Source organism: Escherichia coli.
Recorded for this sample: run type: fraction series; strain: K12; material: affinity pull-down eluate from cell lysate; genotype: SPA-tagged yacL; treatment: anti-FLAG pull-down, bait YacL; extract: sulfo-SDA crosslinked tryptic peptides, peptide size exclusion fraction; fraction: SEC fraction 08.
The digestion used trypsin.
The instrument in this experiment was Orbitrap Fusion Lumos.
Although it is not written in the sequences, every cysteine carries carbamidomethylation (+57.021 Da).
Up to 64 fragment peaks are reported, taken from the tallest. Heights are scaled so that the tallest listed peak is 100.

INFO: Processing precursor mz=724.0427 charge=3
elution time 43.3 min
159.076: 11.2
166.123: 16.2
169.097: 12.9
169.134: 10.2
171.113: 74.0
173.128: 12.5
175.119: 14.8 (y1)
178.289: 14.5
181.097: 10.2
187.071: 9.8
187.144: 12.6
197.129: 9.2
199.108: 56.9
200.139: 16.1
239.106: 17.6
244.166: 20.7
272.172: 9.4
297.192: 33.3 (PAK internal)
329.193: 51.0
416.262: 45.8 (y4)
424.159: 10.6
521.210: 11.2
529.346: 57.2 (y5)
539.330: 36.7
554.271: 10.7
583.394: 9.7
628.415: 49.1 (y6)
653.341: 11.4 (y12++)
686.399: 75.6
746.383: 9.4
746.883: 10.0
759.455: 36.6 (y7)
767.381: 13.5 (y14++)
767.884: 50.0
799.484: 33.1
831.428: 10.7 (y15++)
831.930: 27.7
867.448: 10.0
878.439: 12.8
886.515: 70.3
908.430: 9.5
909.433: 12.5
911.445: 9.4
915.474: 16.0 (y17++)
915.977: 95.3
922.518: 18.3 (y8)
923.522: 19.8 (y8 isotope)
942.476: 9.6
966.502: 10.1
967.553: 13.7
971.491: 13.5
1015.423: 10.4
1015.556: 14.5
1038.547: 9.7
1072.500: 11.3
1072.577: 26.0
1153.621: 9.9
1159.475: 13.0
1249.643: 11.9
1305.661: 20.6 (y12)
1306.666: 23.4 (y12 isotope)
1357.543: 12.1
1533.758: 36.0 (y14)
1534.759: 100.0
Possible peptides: {"AAPTPAKPMGPNDYMVIGLAR": "very high"}
Backbone bonds with an ion: 10 of 20 | Measured neutral mass: 2169.106 Da